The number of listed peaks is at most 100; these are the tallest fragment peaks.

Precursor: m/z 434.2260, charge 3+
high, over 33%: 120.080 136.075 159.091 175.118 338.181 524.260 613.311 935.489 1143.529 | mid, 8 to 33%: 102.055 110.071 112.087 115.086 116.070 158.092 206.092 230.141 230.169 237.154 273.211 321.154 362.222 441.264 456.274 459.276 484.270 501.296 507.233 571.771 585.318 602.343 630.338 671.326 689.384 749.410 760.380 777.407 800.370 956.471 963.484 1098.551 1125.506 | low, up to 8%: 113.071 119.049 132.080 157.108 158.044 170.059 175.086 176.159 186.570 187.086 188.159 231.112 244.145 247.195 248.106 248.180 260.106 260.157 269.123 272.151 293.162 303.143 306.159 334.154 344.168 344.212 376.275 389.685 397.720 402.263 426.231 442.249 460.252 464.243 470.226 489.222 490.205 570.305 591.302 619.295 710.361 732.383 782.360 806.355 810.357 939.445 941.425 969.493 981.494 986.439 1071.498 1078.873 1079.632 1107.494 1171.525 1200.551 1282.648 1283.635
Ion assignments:
102.055 → immonium E
112.087 → immonium R-NH3
120.080 → immonium F
136.075 → immonium Y
157.108 → y1-H2O
158.092 → y1-NH3
159.091 → immonium W
175.118 → y1
230.169 → tag ion
306.159 → int FW-CO
321.154 → y2-NH3
334.154 → int FW
338.181 → y2
470.226 → y6-NH3++
484.270 → b2-NH3
501.296 → b2
507.233 → y3-NH3
524.260 → y3
602.343 → a3
613.311 → b3-NH3
619.295 → int REFW
630.338 → b3
671.326 → y4
749.410 → a4
760.380 → b4-NH3
777.407 → b4
782.360 → y5-H2O
800.370 → y5
935.489 → a5
939.445 → y6-NH3
956.471 → y6
963.484 → b5
Call: [+229.1629]-DREFWYR
Estimated probability: 99%
Alternative assignments: none in contention
Modified residues: a TMT 6/10/11-plex tag on the N-terminus
Precursor error: -0.1 ppm
Intensity explained: 69%
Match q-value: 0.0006
From protein: Tudor domain-containing protein (NEMVEDRAFT_v1g246510, A7SP53)
Location: 1885-1891
Protein's organism: Nematostella vectensis
Stretches of unproven order: none

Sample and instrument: The origin of the sample is Nematostella vectensis. Experimental condition: material: decellularized mesoglea (extracellular matrix). Proteolysis was carried out with trypsin. Which instrument? Q Exactive.